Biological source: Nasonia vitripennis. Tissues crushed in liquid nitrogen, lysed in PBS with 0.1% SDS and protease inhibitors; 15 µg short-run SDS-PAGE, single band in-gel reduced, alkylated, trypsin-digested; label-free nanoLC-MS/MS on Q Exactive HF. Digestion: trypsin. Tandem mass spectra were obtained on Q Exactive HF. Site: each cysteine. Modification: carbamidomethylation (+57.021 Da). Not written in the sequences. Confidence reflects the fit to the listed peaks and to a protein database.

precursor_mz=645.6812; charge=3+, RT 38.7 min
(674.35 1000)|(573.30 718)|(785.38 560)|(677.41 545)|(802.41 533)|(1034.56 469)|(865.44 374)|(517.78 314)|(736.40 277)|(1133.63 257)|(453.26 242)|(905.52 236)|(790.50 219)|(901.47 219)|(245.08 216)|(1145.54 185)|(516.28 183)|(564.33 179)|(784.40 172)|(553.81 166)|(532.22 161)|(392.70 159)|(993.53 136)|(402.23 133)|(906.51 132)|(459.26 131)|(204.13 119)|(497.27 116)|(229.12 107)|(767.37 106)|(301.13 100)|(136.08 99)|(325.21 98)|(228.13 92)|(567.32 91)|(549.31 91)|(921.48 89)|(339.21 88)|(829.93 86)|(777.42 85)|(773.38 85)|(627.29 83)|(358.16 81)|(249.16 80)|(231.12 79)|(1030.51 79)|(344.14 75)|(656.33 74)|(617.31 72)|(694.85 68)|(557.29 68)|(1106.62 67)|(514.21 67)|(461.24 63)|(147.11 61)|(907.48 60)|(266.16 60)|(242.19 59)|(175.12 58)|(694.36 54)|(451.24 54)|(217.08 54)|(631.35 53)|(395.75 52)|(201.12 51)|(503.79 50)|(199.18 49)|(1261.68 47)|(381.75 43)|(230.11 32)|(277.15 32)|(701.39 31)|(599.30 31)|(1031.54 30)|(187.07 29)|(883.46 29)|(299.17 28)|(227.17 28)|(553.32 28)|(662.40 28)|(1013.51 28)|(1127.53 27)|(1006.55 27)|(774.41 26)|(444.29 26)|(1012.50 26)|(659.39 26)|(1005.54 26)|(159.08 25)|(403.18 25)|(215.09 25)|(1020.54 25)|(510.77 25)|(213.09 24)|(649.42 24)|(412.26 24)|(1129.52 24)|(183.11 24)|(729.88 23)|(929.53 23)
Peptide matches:
  KHGGALLIDEVQTGGGPTGK	high, 99%
Modified residues: none; Chemical formula: C83H139N25O28; Monoisotopic mass: 1934.0221 Da; Mass error: -0.2 ppm; Matched intensity: 69%; Bond coverage: 15 of 19; Protein's organism: Nasonia vitripennis; Order not fixed by the main ion series: K1-H2, G3-A5, P17-T18
Peak annotations:
147.11: y1+
204.13: y2+
402.23: y4+
459.26: y5+
516.28: y6+
573.30: y7+
674.35: y8+
802.41: y9+
901.47: y10+
1030.51: y11+
1145.54: y12+
557.29: y18+++
266.16: b2+
451.24: b5+
564.33: b6+
677.41: b7+
339.21: b7++
790.50: b8+
395.75: b8++
905.52: b9+
453.26: b9++
1034.56: b10+
517.78: b10++
1133.63: b11+
567.32: b11++
1261.68: b12+
631.35: b12++
656.33: y8-H2O+
784.40: y9-H2O+
785.38: y9-NH3+
392.70: y9-H2O++
883.46: y10-H2O+
1012.50: y11-H2O+
1127.53: y12-H2O+
729.88: b15-H2O++
649.42: a7+
159.08: internal-TG
199.18: internal-LL-CO
201.12: internal-ID-CO
217.08: internal-DE-CO
227.17: internal-LL
228.13: internal-VQ
229.12: internal-ID
230.11: internal-QT
245.08: internal-DE
299.17: internal-GGAL
344.14: internal-DEV
358.16: internal-IDE
1013.51: y11-H2O+ isotope